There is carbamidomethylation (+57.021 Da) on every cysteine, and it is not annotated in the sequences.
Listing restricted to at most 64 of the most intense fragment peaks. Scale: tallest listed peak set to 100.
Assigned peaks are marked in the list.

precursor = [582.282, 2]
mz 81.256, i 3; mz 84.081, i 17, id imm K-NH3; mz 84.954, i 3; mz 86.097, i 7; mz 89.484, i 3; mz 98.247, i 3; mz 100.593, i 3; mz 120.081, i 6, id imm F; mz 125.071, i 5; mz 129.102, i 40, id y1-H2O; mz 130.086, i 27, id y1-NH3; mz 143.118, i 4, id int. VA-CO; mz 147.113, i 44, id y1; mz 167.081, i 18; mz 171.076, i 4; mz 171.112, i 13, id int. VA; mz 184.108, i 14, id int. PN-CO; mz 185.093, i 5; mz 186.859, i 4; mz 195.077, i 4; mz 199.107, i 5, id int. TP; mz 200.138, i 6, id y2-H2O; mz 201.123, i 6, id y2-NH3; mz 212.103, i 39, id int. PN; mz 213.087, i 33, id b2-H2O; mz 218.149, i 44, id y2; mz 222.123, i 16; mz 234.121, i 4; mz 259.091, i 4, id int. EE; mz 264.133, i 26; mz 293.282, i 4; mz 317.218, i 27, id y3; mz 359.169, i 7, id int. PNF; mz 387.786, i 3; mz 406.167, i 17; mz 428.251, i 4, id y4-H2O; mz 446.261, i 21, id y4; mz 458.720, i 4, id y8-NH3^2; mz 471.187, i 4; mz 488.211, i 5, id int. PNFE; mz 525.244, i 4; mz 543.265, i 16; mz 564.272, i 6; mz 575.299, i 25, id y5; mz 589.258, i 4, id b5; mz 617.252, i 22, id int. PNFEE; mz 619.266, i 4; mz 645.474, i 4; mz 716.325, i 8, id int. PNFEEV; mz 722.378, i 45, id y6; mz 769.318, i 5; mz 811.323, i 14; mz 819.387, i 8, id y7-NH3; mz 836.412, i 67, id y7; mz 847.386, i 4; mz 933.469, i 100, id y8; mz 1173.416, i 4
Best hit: [Acetyl]-STPNFEEVAK [0.99]
Molecular formula: C51H78N12O19
Calculated mass: 1162.5506 Da
Intensity explained: 77%
From protein: Nuclear transport factor 2 (BJF96_g87, A0A2J8CQF1)
Protein positions: 2-11
Taxon: Verticillium dahliae
Residues whose order the peaks leave open: S1-T2

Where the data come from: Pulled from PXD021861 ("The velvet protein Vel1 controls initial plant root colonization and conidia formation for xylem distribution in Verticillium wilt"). Sample origin: Verticillium dahliae JR2. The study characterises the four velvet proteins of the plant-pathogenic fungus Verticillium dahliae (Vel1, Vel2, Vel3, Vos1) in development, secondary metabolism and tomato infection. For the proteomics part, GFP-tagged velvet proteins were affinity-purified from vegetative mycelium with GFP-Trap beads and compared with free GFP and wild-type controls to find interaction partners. Cleavage enzyme: trypsin. Spectrometer: Q Exactive HF. These are deconvoluted peaks, so an ion of higher charge, the precursor included, can appear at its 1+ m/z.